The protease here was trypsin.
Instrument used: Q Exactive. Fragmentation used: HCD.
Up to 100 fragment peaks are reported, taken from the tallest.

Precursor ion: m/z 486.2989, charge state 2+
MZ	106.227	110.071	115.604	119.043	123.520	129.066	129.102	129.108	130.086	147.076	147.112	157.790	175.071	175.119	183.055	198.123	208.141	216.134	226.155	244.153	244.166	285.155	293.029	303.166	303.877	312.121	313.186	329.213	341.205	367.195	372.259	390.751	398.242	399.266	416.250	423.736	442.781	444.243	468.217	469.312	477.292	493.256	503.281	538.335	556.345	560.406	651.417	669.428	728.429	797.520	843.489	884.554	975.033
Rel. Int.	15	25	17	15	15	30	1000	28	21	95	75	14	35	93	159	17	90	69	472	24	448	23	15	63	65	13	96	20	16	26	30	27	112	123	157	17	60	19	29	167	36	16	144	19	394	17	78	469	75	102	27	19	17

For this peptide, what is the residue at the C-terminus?
Lysine, written K.

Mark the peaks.
mz,ion
147.112,y1 +K
244.166,y2 +P
372.259,y3 +K
469.312,y4 +P
556.345,y5 +S
669.428,y6 +L
797.520,y7 +K
399.266,y7(2+)
884.554,y8 +S
442.781,y8(2+)
175.071,b2 +SS
303.166,b3 +K
416.250,b4 +L
503.281,b5 +S
728.429,b7 +PK
129.102,y1-H2O
130.086,y1-NH3
226.155,y2-H2O
538.335,y5-H2O
651.417,y6-H2O
390.751,y7-NH3(2+)
285.155,b3-H2O
398.242,b4-H2O
147.076,a2
477.292,precursor-H2O(2+)
198.123,internal SK-H2O
216.134,internal SK
313.186,internal SPK

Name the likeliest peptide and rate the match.
SSKLSPKPK 99%